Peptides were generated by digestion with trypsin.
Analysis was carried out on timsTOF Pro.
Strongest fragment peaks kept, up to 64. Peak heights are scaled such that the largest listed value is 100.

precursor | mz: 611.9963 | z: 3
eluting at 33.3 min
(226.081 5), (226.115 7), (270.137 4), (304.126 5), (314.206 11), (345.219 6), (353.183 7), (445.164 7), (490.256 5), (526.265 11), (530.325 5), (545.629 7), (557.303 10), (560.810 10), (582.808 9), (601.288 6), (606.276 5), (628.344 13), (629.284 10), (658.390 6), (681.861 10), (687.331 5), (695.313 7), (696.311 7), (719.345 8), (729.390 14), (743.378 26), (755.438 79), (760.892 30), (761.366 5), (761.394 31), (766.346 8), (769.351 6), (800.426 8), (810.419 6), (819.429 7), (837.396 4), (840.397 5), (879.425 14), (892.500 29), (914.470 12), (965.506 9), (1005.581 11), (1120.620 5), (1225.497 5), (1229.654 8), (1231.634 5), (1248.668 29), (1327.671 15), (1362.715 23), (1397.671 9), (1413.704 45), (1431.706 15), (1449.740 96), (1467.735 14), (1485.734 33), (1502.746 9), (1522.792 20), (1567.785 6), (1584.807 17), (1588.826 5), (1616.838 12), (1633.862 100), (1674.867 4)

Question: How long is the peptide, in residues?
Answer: Its length is 16 residues.

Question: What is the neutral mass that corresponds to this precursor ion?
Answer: 1832.967 Da, which is the difference m/z − 1.00728 multiplied by 3.

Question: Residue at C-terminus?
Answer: Arginine, i.e. R.

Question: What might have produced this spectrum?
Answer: SILASNQDLHPQILER
Conf.: 0.99
Other candidates: none close

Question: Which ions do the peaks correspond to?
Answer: 530.325 y4 | 658.390 y5 | 755.438 y6 | 892.500 y7 | 1005.581 y8 | 1120.620 y9 | 560.810 y9++ | 1248.668 y10 | 1362.715 y11 | 681.861 y11++ | 1449.740 y12 | 760.892 y13++ | 1633.862 y14 | 314.206 b3 | 1231.634 y10-NH3 | 1502.746 y13-H2O | 1616.838 y14-NH3 | 445.164 internal SNQD | 761.394 y13++ M+1

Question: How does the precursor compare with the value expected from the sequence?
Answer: m/z calculated: 611.9988. Resulting error: -4.0 ppm.

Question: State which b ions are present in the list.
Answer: b3.

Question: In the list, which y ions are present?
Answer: y4, y5, y6, y7, y8, y9, y10, y11, y12, y13 and y14.

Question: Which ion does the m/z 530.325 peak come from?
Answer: m/z 530.325 is y4: the last 4 residues (ILER), charge 1+.